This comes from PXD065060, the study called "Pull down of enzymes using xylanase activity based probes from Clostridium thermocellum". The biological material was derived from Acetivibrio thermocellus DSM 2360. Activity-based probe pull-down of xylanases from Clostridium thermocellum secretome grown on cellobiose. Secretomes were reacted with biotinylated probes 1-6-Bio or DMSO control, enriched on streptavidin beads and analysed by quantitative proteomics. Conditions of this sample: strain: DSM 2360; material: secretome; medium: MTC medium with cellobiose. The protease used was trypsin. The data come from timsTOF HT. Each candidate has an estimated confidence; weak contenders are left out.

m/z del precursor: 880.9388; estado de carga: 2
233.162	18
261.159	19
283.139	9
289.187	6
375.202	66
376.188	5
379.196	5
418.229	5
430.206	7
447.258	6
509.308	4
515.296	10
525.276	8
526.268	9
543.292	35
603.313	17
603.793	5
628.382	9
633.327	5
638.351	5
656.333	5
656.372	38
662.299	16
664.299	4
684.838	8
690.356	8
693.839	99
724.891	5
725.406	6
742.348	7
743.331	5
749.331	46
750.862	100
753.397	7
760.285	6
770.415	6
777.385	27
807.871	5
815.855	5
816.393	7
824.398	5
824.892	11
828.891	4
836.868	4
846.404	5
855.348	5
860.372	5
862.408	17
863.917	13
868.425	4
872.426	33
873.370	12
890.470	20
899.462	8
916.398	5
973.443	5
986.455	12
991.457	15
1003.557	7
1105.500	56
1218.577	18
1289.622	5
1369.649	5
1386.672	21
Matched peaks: y3 +AAK (289.19), y4 +E (418.23), y6 +DE (662.30), y7 +S (749.33), y8 +L (862.41), y9 +E (991.46), y10 +N (1105.50), y11 +L (1218.58), y12 +A (1289.62), y13 +P (1386.67), y13++ (693.84), y14++ +N (750.86), y15++ +F (824.40), b2 +IF (261.16), b3 +N (375.20), b5 +PA (543.29), b6 +L (656.37), b7 +N (770.42), b8 +E (899.46), y9-H2O (973.44), y13-NH3 (1369.65), y13-H2O++ (684.84), y14-NH3++ (742.35), b5-H2O (525.28), b5-NH3 (526.27), b7-NH3 (753.40), a2 (233.16), a5 (515.30), a6 (628.38), prec-NH3++ (872.43), int(NPA) (283.14), int(FNPA) (430.21), int(PALNEL) (638.35)
Leading candidate: IFNPALNELSDEEAAK (99%)
PTMs: none
Chemical formula: C77H121N19O28
Error: +0.1 ppm
Share of listed intensity explained: 75%
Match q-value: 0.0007
Taxon: Acetivibrio thermocellus